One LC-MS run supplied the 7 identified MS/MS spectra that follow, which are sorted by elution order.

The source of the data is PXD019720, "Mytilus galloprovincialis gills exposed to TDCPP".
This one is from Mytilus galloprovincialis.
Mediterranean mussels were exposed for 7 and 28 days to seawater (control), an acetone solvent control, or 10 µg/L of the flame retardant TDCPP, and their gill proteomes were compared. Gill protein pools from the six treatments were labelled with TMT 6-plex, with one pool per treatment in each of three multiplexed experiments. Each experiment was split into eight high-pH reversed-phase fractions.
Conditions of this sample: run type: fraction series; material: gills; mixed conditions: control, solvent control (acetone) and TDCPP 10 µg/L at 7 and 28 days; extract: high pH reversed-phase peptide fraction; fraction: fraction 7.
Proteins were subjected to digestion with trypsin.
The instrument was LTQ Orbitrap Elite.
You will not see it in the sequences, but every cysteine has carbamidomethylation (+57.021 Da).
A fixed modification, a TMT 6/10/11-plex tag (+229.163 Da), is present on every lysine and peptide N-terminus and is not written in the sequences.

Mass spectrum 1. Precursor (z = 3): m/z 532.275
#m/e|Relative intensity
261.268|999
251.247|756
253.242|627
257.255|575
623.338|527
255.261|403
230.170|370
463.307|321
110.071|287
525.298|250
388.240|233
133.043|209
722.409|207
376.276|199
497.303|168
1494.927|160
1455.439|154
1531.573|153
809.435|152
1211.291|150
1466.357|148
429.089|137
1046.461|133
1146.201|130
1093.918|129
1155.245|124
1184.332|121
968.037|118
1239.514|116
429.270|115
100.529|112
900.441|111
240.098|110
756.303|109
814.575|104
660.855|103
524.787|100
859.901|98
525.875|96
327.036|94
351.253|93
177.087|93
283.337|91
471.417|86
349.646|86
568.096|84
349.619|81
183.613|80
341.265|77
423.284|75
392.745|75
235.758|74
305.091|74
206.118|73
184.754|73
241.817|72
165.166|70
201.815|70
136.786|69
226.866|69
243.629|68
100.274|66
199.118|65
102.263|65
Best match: GTHTCSVCSK (0.99)
Cleavages seen: 7 of 9; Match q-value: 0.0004; Precursor neutral mass: 1593.803 Da; Order not shown by the fragments: G1-T2, T4-C5
Peak annotations:
  623.338 y3
  230.170 intact tag
  463.307 y2
  110.071 imm H
  525.298 b3
  388.240 b2
  133.043 imm C(cam)
  722.409 y4
  376.276 y1
  497.303 a3
  809.435 y5

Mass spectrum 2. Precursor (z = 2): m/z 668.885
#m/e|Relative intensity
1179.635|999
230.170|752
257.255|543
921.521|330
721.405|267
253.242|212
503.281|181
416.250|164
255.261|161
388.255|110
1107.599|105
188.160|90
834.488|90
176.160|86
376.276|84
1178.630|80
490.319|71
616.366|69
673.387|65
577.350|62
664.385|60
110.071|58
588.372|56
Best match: WSIGSSNK (0.99)
Cleavages seen: 7 of 7; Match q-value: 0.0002; Precursor neutral mass: 1335.755 Da; Order not shown by the fragments: none
Peak annotations:
  230.170 intact tag
  921.521 y7
  721.405 y5
  503.281 b2
  416.250 b1
  388.255 a1
  834.488 y6
  376.276 y1
  490.319 y2
  616.366 b3
  673.387 b4
  577.350 y3
  664.385 y4
  588.372 a3

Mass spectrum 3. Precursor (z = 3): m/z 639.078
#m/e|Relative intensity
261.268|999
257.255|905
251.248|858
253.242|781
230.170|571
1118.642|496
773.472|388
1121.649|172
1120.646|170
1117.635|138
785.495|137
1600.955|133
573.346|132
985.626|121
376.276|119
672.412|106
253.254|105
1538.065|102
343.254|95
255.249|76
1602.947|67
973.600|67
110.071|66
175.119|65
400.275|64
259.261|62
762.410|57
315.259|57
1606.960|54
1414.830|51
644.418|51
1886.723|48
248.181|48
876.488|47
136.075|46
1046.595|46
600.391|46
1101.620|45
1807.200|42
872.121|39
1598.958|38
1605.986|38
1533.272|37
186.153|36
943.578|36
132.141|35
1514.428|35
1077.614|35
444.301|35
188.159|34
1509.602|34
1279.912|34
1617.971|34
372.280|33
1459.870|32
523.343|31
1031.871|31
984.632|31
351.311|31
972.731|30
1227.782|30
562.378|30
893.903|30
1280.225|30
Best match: LTEVIKPNSVK (0.90)
Cleavages seen: 8 of 10; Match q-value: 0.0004; Precursor neutral mass: 1914.212 Da; Order not shown by the fragments: P7-N8, S9-V10
Peak annotations:
  230.170 intact tag
  773.472 y5
  785.495 b5
  573.346 b3
  376.276 y1
  672.412 b4
  343.254 b1
  315.259 a1
  644.418 a4
  444.301 b2
  562.378 y3

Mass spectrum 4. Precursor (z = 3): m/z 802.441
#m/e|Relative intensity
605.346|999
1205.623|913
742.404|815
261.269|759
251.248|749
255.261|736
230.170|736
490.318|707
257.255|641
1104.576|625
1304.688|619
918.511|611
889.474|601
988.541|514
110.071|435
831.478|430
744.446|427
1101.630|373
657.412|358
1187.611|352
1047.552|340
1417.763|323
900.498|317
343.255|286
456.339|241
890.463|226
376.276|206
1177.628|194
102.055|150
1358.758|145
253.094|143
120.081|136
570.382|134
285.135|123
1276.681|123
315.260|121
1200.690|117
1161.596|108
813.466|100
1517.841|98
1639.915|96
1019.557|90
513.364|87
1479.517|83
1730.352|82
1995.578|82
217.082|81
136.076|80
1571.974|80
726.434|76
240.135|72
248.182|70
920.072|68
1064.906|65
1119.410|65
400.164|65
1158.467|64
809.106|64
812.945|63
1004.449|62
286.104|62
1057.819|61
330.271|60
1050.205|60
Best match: LIGGSSSSEGTVLVFHDNK (0.99)
Cleavages seen: 18 of 18; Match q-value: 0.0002; Precursor neutral mass: 2404.301 Da; Order not shown by the fragments: none
Peak annotations:
  605.346 y3
  1205.623 b11
  742.404 y4
  230.170 intact tag
  490.318 y2
  1104.576 b10
  1304.688 b12
  918.511 b8
  889.474 y5
  988.541 y6
  110.071 imm H
  831.478 b7
  744.446 b6
  1101.630 y7
  657.412 b5
  1187.611 b11-H2O
  1047.552 b9
  1417.763 b13
  900.498 b8-H2O
  343.255 b1
  456.339 b2
  376.276 y1
  1177.628 a11
  102.055 imm E
  1358.758 y10
  253.094 int. HD
  120.081 imm F
  570.382 b4
  285.135 int. FH
  315.260 a1
  1200.690 y8
  813.466 b7-H2O
  1019.557 a9
  513.364 b3
  217.082 int. SE
  726.434 b6-H2O
  400.164 int. FHD

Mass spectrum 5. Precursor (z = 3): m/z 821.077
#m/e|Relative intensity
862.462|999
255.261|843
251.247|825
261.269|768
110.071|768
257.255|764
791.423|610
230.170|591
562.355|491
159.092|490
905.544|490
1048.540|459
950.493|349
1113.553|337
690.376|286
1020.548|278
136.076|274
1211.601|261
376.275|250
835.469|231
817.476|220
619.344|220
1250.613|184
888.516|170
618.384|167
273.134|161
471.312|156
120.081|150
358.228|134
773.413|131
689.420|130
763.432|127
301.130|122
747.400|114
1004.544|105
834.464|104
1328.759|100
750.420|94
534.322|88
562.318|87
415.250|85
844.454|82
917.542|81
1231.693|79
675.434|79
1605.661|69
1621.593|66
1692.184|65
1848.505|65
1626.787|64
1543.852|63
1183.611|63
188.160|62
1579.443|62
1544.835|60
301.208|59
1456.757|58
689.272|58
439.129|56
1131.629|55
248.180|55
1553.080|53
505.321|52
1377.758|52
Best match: ANFGATAWYHYDCIWK (0.99)
Cleavages seen: 15 of 15; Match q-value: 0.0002; Precursor neutral mass: 2460.209 Da; Order not shown by the fragments: none
Peak annotations:
  862.462 b7
  110.071 imm H
  791.423 b6
  230.170 intact tag
  562.355 y2
  159.092 imm W
  1048.540 b8
  950.493 y5
  1113.553 y6
  690.376 b5
  1020.548 a8
  136.076 imm Y
  1211.601 b9
  376.275 y1
  835.469 y4
  619.344 b4
  1250.613 y7
  273.134 int. YH-CO
  120.081 imm F
  773.413 b6-H2O
  763.432 a6
  301.130 int. YH
  834.464 a7
  534.322 a3
  562.318 b3
  415.250 b2
  844.454 b7-H2O
  675.434 y3
  1183.611 a9
  301.208 b1
  439.129 int. YDC
Probably mixed in: QLFAQVTNPPIDPFREK (3+, m/z 820.13): b2 471.312, y2 505.321, b3 618.384, b4 689.420, b5 817.476, y5 905.544, b8 1131.629

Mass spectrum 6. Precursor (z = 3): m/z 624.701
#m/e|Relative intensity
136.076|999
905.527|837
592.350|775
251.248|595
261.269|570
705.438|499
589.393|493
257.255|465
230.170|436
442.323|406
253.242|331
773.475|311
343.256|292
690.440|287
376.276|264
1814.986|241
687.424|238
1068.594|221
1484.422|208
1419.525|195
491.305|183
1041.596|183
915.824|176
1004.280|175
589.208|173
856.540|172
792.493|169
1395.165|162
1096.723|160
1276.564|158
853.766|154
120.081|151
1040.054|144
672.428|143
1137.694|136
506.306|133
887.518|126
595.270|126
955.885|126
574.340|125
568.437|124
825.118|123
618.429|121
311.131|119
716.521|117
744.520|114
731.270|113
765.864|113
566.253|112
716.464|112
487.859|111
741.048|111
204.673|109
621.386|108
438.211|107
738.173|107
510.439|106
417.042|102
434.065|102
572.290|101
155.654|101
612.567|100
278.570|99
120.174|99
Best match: LVFTTNYVLTDK (0.99)
Cleavages seen: 10 of 11; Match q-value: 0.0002; Precursor neutral mass: 1871.081 Da; Order not shown by the fragments: T5-N6
Peak annotations:
  136.076 imm Y
  905.527 b6
  592.350 y3
  705.438 y4
  589.393 b3
  230.170 intact tag
  442.323 b2
  773.475 b5-H2O
  343.256 b1
  690.440 b4
  376.276 y1
  687.424 y4-H2O
  1068.594 b7
  491.305 y2
  120.081 imm F
  672.428 b4-H2O
  887.518 b6-H2O
  574.340 y3-H2O

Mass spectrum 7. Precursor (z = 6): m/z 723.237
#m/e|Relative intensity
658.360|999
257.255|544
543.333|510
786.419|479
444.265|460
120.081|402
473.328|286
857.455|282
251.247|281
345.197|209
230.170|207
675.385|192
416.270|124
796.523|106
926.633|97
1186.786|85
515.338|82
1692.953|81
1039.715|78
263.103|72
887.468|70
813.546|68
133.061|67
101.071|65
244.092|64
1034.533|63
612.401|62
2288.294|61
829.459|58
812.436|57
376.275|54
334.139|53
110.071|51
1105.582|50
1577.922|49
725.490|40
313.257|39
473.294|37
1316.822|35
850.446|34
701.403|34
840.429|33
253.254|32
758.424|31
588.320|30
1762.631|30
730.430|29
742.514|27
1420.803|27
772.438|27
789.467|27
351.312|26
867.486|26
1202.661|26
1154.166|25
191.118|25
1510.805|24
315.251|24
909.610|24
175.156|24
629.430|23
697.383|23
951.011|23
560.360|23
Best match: DVVDQAFDALDKDHSGKLDFDEFLIALRPK (0.99)
Cleavages seen: 17 of 29; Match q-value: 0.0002; Precursor neutral mass: 4333.378 Da; Order not shown by the fragments: F7-H14, S15-L18, F20-E22
Peak annotations:
  658.360 b4
  543.333 b3
  786.419 b5
  444.265 b2
  120.081 imm F
  473.328 y2
  857.455 b6
  345.197 b1
  230.170 intact tag
  416.270 a2
  796.523 y5-NH3
  926.633 y6
  1186.786 y8
  515.338 a3
  1692.953 y12
  1039.715 y7
  263.103 int. FD
  813.546 y5
  101.071 imm Q
  244.092 int. DQ
  612.401 y3-NH3
  829.459 a6
  376.275 y1
  334.139 int. AFD
  110.071 imm H
  1577.922 y11
  725.490 y4-NH3
  473.294 int. DK
  701.403 int. LDKD
  840.429 b6-NH3
  758.424 a5
  588.320 int. DKD
  742.514 y4
  789.467 y11++
  1154.166 y16++
  909.610 y6-NH3
  629.430 y3
  697.383 int. KDHS